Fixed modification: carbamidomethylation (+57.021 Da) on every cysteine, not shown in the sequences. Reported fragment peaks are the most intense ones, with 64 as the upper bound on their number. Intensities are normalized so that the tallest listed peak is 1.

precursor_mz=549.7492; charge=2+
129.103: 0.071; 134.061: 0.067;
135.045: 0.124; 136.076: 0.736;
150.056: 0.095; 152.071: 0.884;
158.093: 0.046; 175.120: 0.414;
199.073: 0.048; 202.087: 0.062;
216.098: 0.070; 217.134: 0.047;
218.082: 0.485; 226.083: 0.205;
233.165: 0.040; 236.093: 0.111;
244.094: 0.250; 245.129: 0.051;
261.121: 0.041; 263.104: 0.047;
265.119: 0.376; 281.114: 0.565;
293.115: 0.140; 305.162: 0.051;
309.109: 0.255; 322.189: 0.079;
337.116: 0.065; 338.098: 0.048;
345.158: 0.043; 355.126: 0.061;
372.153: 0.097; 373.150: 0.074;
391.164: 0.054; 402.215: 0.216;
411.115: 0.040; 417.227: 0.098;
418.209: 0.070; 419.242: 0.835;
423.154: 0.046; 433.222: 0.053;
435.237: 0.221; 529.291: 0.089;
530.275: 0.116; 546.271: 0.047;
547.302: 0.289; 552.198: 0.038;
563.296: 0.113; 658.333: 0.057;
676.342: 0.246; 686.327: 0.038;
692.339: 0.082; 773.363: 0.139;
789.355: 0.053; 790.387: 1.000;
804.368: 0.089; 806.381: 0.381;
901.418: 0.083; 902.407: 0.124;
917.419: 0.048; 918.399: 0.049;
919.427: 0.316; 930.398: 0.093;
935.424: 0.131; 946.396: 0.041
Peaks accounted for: -
Suggested sequence: not identified
Neutral mass: 1097.484 Da

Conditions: Origin (species): Homo sapiens. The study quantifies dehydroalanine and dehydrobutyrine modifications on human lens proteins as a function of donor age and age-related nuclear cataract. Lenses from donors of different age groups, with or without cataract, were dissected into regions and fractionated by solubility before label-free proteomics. Sample details: material: lens fiber cells; extract: urea-insoluble fraction; lens region: outer nucleus. Proteins were proteolysed with trypsin. The fragmentation method was HCD, and the measurements were made on Q Exactive.